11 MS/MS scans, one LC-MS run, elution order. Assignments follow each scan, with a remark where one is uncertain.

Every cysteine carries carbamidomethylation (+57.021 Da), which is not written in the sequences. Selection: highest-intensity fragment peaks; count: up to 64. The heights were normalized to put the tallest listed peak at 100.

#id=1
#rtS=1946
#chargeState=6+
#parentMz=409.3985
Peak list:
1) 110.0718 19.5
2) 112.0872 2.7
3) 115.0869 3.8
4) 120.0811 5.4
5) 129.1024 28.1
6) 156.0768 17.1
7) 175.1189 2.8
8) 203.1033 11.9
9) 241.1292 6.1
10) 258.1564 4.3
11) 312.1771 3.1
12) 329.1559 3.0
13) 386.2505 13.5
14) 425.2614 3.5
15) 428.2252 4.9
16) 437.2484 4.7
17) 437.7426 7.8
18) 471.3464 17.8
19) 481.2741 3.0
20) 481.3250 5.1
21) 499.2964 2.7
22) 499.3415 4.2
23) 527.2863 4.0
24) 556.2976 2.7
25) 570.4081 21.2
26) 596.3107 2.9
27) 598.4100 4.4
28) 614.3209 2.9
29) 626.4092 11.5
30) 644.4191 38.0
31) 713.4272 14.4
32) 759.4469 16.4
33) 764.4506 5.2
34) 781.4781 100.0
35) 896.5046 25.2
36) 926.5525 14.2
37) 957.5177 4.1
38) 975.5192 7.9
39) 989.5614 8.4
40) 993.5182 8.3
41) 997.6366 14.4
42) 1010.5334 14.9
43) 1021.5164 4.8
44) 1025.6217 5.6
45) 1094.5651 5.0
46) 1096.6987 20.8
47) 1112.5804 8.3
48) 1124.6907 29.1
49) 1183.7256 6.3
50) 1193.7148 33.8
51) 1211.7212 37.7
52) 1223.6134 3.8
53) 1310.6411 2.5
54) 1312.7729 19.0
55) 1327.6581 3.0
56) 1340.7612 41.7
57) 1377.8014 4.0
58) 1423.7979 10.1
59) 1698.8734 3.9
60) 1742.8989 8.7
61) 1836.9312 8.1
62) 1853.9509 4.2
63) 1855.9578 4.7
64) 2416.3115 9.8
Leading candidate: TRKIVDGRVVSETNDTRVLRH (confidence 0.99)
Mods: none
Matched intensity: 66%
Organism: Mus musculus
Explained peaks:
mz,ion
781.4781,y6
1340.7612,b12
1211.7212,b11
1193.7148,b11-H2O
1124.6907,b10
896.5046,y7
570.4081,a5
1096.6987,a10
110.0718,immonium H
1312.7729,a12
156.0768,y1
713.4272,b6
926.5525,b8
386.2505,b3
1423.7979,b13-H2O
993.5182,y8-NH3
1836.9312,y16-NH3
1183.7256,a11
241.1292,b2-NH3
1025.6217,b9
764.4506,y6-NH3
481.3250,b4-H2O
1094.5651,y9-NH3
428.2252,internal VDGR
598.4100,b5
258.1564,b2
1853.9509,y16
1223.6134,y10-NH3
425.2614,y3
312.1771,y2
329.1559,internal DGR
1327.6581,y11
481.2741,b13+++
556.2976,y9++
112.0872,immonium R-NH3
1310.6411,y11-NH3

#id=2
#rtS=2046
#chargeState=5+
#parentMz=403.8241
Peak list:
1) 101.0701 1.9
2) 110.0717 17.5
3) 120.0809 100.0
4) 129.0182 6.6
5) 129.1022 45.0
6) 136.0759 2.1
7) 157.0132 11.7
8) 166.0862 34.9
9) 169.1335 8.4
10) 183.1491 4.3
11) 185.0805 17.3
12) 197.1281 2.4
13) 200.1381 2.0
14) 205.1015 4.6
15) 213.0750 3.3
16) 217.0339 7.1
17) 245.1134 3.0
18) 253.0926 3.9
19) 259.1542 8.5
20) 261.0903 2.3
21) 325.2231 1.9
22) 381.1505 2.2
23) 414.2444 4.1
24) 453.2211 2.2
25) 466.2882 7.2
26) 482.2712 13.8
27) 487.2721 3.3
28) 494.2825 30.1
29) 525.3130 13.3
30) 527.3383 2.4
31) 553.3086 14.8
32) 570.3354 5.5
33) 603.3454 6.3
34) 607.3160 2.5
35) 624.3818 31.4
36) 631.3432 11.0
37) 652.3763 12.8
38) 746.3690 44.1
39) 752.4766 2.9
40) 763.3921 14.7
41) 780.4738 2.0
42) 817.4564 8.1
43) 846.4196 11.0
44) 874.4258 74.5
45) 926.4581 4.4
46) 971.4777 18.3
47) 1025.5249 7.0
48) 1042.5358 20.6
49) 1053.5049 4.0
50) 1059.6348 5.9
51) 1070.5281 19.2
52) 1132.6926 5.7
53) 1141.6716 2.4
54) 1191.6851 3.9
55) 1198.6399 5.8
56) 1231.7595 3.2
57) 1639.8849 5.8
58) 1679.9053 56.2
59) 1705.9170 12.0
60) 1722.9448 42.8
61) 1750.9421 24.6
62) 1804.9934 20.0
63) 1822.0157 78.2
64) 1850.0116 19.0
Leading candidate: SRIHHDQPVKPLDRAVF (confidence 0.99)
Mods: none
Matched intensity: 67%
Explained peaks:
mz,ion
120.0809,immonium F
1822.0157,a16
874.4258,b7
1679.9053,b14
746.3690,b6
1722.9448,a15
166.0862,y1
494.2825,b4
1750.9421,b15
1850.0116,b16
971.4777,b8
110.0717,immonium H
553.3086,internal PLDRA
482.2712,internal PLDR
652.3763,internal PLDRAV
631.3432,b5
169.1335,internal PV-CO
817.4564,y7
466.2882,a4
603.3454,a5
1198.6399,b10
253.0926,internal HD
607.3160,y5
197.1281,internal PV
1141.6716,y10
381.1505,internal HDQ
325.2231,internal PVK
101.0701,immonium Q

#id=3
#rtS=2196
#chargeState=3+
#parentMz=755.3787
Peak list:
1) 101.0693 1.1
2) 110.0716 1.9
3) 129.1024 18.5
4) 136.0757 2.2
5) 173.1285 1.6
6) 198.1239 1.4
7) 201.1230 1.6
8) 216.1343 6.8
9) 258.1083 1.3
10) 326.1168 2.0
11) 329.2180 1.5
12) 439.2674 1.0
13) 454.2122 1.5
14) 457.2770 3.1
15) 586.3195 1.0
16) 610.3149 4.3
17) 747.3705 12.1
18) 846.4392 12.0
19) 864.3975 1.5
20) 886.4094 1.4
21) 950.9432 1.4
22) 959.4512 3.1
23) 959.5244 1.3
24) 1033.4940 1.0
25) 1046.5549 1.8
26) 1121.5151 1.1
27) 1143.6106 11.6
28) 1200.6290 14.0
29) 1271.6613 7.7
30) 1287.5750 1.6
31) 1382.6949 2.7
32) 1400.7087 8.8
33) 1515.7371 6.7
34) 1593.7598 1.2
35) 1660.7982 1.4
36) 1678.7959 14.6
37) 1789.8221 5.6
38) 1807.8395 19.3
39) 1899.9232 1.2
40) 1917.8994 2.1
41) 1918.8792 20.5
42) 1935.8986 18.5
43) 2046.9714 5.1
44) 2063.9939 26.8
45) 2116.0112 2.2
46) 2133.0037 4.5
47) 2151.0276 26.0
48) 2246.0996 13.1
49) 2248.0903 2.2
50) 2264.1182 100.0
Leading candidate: ISKQEYDEAGPSIVHRKCF (confidence 0.99)
Mods: only the fixed ones
Matched intensity: 89%
Explained peaks:
mz,ion
2264.1182,prec
2063.9939,y17
2151.0276,y18
1918.8792,y16-NH3
1807.8395,y15
1935.8986,y16
1678.7959,y14
1200.6290,y10
747.3705,y5
846.4392,y6
1143.6106,y9
1400.7087,y12
1271.6613,y11
216.1343,internal SK
1515.7371,y13
1789.8221,y15-H2O
2046.9714,y17-NH3
2133.0037,y18-H2O
610.3149,y4
457.2770,b4
959.4512,y16-H2O++
1382.6949,y12-H2O
136.0757,immonium Y
1917.8994,y16-H2O
326.1168,y2
110.0716,immonium H
1046.5549,y8
173.1285,a2
201.1230,b2
1287.5750,b12-H2O
329.2180,b3
454.2122,y3
1660.7982,y14-H2O
198.1239,internal SK-H2O
959.5244,y7
258.1083,internal QE
101.0693,immonium Q
1121.5151,b10
586.3195,b5
439.2674,b4-H2O

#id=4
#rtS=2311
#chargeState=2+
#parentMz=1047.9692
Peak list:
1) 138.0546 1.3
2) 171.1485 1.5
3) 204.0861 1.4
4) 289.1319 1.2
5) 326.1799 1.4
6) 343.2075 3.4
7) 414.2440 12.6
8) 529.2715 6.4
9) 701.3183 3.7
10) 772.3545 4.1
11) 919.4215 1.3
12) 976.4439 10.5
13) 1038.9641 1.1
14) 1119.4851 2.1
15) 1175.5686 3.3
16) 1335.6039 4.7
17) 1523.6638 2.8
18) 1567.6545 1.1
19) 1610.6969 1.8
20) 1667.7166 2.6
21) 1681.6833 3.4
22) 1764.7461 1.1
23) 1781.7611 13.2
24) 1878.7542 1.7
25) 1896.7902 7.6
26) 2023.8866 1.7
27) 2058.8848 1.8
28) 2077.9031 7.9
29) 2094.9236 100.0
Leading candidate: VVDNGSGMCKAGFAGDDAPRA (confidence 0.99)
Mods: only the fixed ones
Matched intensity: 92%
Organism: Mus musculus
Explained peaks:
mz,ion
2094.9236,prec
1781.7611,y18
414.2440,y4
976.4439,y10
1896.7902,y19
529.2715,y5
1335.6039,y13
772.3545,y8
701.3183,y7
343.2075,y3
1681.6833,b17
1175.5686,y12
1523.6638,y15
1667.7166,y17
1119.4851,b11
1610.6969,y16
171.1485,a2
326.1799,y3-NH3
919.4215,y9
289.1319,internal CK
1038.9641,prec-H2O++
1764.7461,y18-NH3

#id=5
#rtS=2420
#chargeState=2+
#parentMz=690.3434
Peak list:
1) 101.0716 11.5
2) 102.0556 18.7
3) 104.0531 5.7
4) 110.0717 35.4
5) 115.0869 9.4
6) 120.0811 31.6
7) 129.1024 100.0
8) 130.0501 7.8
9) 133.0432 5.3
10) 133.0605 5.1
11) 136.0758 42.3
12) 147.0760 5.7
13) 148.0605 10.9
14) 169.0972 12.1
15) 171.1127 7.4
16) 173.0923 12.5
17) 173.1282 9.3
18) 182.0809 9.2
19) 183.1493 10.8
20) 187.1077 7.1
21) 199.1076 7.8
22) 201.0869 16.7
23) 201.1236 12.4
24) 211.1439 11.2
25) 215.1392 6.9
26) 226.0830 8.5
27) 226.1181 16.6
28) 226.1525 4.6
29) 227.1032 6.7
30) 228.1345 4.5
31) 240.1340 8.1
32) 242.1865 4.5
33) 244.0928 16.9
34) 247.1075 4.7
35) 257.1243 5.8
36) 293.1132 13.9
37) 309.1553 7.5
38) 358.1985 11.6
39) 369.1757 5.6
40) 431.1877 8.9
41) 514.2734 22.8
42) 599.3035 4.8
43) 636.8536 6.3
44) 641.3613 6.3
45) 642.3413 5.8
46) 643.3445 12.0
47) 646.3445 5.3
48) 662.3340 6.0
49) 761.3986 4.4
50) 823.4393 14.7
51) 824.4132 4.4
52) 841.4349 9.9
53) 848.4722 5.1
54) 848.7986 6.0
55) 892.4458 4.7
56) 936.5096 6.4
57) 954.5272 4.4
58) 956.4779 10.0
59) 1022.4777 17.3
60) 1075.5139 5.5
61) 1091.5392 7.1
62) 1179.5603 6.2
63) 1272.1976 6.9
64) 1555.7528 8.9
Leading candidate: LSGETAKGDYPLE (confidence 0.50) / none of these (confidence 0.50)
Explained peaks:
mz,ion
136.0758,immonium Y
102.0556,immonium E
1022.4777,b10
201.1236,b2
358.1985,y3
148.0605,y1
173.1282,a2
240.1340,b3-H2O
130.0501,y1-H2O
1179.5603,y11
369.1757,b4-H2O
892.4458,y8

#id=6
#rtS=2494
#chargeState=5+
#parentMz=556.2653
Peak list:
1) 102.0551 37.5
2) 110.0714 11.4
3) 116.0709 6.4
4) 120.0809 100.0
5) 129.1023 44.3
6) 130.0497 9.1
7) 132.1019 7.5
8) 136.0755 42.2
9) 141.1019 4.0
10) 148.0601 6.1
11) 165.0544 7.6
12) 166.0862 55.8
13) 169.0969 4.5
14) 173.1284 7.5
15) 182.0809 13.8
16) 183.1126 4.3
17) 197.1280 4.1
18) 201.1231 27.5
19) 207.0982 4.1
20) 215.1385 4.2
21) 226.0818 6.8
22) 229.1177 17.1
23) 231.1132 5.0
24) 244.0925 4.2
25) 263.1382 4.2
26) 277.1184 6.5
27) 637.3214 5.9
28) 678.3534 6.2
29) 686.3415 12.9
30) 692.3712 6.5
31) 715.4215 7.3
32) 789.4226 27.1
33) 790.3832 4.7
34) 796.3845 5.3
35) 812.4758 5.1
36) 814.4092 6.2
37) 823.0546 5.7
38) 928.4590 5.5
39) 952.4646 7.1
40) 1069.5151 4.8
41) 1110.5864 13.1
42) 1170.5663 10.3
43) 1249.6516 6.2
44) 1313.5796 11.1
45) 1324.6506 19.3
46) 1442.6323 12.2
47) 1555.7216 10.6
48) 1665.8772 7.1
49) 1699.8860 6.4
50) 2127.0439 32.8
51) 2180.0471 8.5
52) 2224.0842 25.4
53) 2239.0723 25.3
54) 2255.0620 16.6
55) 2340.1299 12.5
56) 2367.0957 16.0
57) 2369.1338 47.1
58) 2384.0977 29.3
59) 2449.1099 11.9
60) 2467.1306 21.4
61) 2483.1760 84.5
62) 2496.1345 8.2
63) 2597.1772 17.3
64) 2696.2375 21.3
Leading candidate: VEEYRTKYEDEINKRTNAENEF (confidence 0.90)
Mods: none
Matched intensity: 47%
Organism: Mus musculus
Explained peaks:
mz,ion
120.0809,immonium F
2483.1760,b20
166.0862,y1
2369.1338,b19
136.0755,immonium Y
102.0551,immonium E
201.1231,a2
2239.0723,y18-H2O
229.1177,b2
1442.6323,b11
1555.7216,b12
226.0818,internal EN-H2O
277.1184,y2-H2O
1069.5151,b8
244.0925,internal EN

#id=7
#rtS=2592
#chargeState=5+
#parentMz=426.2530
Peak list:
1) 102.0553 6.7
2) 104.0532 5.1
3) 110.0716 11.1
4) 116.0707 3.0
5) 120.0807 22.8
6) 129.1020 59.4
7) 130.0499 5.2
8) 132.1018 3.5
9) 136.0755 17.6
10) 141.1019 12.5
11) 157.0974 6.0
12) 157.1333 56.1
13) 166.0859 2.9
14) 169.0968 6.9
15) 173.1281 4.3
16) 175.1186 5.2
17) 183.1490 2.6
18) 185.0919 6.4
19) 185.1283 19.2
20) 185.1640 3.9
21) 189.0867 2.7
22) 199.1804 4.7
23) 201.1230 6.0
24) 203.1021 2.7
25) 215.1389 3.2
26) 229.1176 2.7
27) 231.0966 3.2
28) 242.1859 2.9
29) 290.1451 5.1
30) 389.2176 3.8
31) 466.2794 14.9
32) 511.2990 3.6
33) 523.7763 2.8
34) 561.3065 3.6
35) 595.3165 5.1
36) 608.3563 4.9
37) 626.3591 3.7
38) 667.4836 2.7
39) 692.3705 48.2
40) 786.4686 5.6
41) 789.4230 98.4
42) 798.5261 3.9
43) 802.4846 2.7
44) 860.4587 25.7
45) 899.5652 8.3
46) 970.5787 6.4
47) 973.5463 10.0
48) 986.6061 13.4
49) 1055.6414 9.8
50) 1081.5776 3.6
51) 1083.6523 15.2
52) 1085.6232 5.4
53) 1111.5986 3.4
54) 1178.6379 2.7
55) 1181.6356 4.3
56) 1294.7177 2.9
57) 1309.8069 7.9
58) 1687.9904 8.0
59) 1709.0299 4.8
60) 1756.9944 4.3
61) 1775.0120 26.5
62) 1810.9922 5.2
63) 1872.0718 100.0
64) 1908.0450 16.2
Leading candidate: ALAPSTMKIKIIAPPERKY (confidence 0.99)
Mods: none
Matched intensity: 63%
Explained peaks:
mz,ion
1872.0718,y16
789.4230,y6
157.1333,a2
692.3705,y5
1775.0120,y15
860.4587,y7
185.1283,b2
136.0755,immonium Y
466.2794,y3
141.1019,internal AP-CO
973.5463,y8
1687.9904,y14
1309.8069,y11-H2O
169.0968,internal AP
102.0553,immonium E
185.0919,internal PS
157.0974,internal PS-CO
595.3165,y4
104.0532,immonium M
1756.9944,y15-H2O
511.2990,internal PERK
242.1859,internal KI
189.0867,internal ST

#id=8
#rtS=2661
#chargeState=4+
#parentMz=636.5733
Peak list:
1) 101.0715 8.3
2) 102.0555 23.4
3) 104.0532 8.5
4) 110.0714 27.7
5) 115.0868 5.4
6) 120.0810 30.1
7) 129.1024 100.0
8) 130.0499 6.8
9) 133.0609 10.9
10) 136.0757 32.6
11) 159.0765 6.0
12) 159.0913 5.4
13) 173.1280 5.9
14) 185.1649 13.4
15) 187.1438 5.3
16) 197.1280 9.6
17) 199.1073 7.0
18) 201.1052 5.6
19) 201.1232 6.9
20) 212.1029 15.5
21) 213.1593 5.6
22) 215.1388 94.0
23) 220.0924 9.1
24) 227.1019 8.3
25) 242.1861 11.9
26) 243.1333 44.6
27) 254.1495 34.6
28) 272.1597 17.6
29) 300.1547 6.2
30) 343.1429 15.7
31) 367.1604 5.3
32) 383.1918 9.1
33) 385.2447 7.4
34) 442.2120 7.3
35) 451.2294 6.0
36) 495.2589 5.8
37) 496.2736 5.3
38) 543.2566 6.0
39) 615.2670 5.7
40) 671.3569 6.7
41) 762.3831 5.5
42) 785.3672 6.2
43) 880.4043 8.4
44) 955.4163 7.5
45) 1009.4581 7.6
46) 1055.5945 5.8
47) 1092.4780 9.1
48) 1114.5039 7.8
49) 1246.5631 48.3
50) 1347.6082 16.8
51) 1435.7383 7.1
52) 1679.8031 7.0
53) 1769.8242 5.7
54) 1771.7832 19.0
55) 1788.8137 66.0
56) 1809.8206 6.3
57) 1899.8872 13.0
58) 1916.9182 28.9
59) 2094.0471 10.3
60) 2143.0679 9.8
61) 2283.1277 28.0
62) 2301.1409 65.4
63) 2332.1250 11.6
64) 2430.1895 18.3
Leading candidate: LEGTLLKPNMVTPGHACTQKFSN (confidence 0.99)
Mods: only the fixed ones
Matched intensity: 68%
Explained peaks:
mz,ion
215.1388,a2
1788.8137,y16
2301.1409,y21
1246.5631,y11
243.1333,b2
120.0810,immonium F
1916.9182,y17
2283.1277,y21-H2O
110.0714,immonium H
102.0555,immonium E
1771.7832,y16-NH3
2430.1895,y22
272.1597,a3
1347.6082,y12
343.1429,internal PNM
212.1029,internal PN
1899.8872,y17-NH3
242.1861,internal LK
133.0609,y1
2143.0679,y19
1092.4780,y9
383.1918,b4-H2O
220.0924,y2
104.0532,immonium M
101.0715,immonium Q
385.2447,internal GTLL
442.2120,internal PNMV
199.1073,internal TP
201.1232,internal VT
300.1547,b3
543.2566,internal PNMVT
159.0765,internal GT
173.1280,internal VT-CO
495.2589,y4
615.2670,y11-NH3++
367.1604,y3
496.2736,b5-H2O

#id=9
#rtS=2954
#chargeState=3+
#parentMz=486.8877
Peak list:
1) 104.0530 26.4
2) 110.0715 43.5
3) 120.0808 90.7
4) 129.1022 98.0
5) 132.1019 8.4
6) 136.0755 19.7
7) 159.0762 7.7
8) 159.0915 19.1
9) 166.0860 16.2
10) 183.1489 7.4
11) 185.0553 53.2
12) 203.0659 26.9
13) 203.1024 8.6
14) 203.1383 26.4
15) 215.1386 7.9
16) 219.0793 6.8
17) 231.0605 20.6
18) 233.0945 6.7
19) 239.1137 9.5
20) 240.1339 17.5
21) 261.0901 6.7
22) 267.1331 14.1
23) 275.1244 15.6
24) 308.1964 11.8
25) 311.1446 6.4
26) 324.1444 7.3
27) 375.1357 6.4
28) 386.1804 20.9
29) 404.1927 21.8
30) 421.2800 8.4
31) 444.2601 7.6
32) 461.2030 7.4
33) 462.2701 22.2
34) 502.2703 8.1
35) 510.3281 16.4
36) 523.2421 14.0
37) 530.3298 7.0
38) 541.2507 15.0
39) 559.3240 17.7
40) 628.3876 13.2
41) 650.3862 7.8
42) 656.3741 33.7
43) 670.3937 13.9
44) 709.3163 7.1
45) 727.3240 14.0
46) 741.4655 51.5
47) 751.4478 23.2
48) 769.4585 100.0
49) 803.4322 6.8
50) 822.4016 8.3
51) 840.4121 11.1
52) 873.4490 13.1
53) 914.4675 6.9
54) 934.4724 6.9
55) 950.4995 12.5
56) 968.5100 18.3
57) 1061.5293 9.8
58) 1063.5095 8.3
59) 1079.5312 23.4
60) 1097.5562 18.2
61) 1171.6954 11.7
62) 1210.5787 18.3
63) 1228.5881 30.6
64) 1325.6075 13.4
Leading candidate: DDMEKIWHHTF (confidence 0.99)
Mods: none
Matched intensity: 46%
Explained peaks:
mz,ion
120.0808,immonium F
110.0715,immonium H
1228.5881,y9
203.0659,a2
104.0530,immonium M
1079.5312,y8-H2O
404.1927,y3
386.1804,y3-H2O
231.0605,b2
159.0915,immonium W
1210.5787,y9-H2O
968.5100,y7
1097.5562,y8
166.0860,y1
275.1244,internal HH
541.2507,y4
267.1331,y2
523.2421,y4-H2O
727.3240,y5
1325.6075,y10-H2O
950.4995,y7-H2O
840.4121,y6
239.1137,internal HT
822.4016,y6-H2O
502.2703,internal MEKI
461.2030,internal WHH
324.1444,internal WH
709.3163,y5-H2O
261.0901,internal ME
233.0945,internal ME-CO

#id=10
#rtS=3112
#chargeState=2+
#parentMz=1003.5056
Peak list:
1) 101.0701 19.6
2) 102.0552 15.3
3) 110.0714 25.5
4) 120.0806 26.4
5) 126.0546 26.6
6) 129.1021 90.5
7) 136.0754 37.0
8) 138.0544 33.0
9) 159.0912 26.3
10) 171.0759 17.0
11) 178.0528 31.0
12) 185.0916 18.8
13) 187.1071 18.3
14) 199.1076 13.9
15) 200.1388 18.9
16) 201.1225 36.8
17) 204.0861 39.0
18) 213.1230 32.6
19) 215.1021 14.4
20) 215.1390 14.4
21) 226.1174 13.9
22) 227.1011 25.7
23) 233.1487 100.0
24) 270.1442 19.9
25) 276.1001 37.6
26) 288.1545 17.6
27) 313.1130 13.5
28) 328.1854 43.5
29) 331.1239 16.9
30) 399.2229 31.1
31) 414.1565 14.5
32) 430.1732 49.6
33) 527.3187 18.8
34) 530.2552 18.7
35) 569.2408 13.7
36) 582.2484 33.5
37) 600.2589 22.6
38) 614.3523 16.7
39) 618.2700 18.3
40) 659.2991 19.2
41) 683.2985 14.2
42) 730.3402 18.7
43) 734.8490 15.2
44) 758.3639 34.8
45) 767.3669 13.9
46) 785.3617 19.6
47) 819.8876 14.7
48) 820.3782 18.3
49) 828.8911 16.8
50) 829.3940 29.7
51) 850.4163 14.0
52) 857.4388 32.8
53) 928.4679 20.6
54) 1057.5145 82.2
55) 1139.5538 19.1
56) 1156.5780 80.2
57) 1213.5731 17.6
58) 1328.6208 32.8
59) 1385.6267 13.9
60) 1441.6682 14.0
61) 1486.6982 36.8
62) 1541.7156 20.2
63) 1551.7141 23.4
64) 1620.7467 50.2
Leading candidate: VDIAKSQDAEVGDGTTSVTL (confidence 0.90)
Mods: none
Matched intensity: 43%
Organism: Mus musculus
Explained peaks:
mz,ion
233.1487,y2
1057.5145,b10
1156.5780,b11
328.1854,b3
1486.6982,b15
1328.6208,b13
857.4388,b8
399.2229,b4
829.3940,b17-NH3++
928.4679,b9
270.1442,internal TSV-H2O
785.3617,b16-H2O++
101.0701,immonium Q
1139.5538,b11-NH3
527.3187,b5
187.1071,a2
288.1545,internal TSV
331.1239,internal SQD
828.8911,b17-H2O++
614.3523,b6
102.0552,immonium E
734.8490,b15-H2O++
215.1390,y2-H2O
215.1021,b2
850.4163,y9
313.1130,internal SQD-H2O

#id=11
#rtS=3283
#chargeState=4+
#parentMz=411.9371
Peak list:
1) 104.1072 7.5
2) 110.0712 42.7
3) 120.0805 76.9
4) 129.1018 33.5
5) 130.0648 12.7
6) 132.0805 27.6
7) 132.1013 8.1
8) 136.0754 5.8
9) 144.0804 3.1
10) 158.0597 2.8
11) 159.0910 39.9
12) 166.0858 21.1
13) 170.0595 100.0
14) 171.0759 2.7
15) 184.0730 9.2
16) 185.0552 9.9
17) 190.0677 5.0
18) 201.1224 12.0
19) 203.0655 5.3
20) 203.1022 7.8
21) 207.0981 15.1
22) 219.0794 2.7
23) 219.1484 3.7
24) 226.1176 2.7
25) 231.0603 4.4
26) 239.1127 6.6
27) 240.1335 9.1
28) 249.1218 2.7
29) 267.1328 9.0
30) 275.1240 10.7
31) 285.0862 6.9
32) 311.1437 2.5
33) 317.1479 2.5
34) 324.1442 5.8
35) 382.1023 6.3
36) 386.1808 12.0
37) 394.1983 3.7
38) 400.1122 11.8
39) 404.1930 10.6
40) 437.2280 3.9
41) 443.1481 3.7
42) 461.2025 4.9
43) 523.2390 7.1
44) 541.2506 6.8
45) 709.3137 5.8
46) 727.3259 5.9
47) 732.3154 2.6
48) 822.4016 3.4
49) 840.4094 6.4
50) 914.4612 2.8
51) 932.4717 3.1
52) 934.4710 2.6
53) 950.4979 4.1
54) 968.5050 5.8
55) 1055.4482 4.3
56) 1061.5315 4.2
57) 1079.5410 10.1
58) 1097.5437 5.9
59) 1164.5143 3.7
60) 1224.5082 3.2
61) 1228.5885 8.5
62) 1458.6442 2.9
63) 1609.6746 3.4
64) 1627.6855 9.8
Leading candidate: WDDMEKIWHHTF (confidence 0.99)
Mods: none
Matched intensity: 48%
Explained peaks:
mz,ion
120.0805,immonium F
110.0712,immonium H
159.0910,immonium W
166.0858,y1
386.1808,y3-H2O
275.1240,internal HH
404.1930,y3
1079.5410,y8-H2O
267.1328,y2
1228.5885,y9
523.2390,y4-H2O
541.2506,y4
239.1127,internal HT
840.4094,y6
1097.5437,y8
727.3259,y5
324.1442,internal WH
709.3137,y5-H2O
968.5050,y7
203.0655,internal DD-CO
461.2025,internal WHH
231.0603,internal DD
950.4979,y7-H2O
437.2280,internal IWH
822.4016,y6-H2O
1224.5082,b9-NH3
1458.6442,y11
249.1218,y2-H2O

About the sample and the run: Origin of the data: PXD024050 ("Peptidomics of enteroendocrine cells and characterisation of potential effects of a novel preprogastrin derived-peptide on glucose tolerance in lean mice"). The sample comes from Mus musculus. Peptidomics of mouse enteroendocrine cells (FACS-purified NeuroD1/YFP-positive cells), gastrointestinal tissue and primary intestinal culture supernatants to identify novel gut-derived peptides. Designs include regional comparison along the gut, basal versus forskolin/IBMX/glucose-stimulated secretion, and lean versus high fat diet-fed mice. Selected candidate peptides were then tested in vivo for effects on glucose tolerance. Protease digestion: not performed. Acquired on Q Exactive.